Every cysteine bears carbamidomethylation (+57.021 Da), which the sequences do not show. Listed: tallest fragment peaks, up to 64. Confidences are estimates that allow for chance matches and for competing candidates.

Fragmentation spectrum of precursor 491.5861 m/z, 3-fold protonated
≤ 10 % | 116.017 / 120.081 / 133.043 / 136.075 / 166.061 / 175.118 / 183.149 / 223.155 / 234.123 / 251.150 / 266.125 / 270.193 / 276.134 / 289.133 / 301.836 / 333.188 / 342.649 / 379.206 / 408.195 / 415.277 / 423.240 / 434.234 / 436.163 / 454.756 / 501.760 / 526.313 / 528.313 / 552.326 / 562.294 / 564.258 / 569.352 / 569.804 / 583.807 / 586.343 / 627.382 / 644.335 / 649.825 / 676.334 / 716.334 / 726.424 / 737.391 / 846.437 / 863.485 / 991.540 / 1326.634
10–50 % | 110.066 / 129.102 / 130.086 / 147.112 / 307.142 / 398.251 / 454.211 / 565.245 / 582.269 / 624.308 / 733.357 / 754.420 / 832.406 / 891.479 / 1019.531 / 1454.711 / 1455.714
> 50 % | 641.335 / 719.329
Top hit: RIQQDLHQFCK [secure, 99%]
Elemental formula: C63H101N21O18S
Calculated mass: 1471.7354 Da
Matched intensity: 78%
Cleavages seen: 9 of 10
Taxon: Sordaria macrospora
Observed mass: 1471.736 Da
Peak annotations:
mz,ion
147.112,y1
307.142,y2
454.211,y3
582.269,y4
719.329,y5
832.406,y6
270.193,b2
398.251,b3
526.313,b4
641.335,b5
754.420,b6
891.479,b7
1019.531,b8
583.807,b9++
1326.634,b10
129.102,y1-H2O
130.086,y1-NH3
289.133,y2-H2O
564.258,y4-H2O
565.245,y4-NH3
408.195,y6-NH3++
649.825,y10-H2O++
624.308,b5-NH3
737.391,b6-NH3
501.760,b8-NH3++
726.424,a6
863.485,a7
991.540,a8
223.155,LH-CO internal
251.150,LH internal
266.125,HQ internal
276.134,QF internal
379.206,LHQ internal
436.163,QFC internal
120.081,immonium F
133.043,immonium C(cam)

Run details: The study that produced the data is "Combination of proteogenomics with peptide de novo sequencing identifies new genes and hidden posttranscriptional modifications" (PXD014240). Derived from Sordaria macrospora. Recorded for this sample: strain: R19027 (wild type); genotype: wild type; genome: PRJNA391581; material: mycelium; time: 7 days; medium: BMM liquid medium; method: trypsin digestion, pH 8. Proteins were proteolysed with trypsin.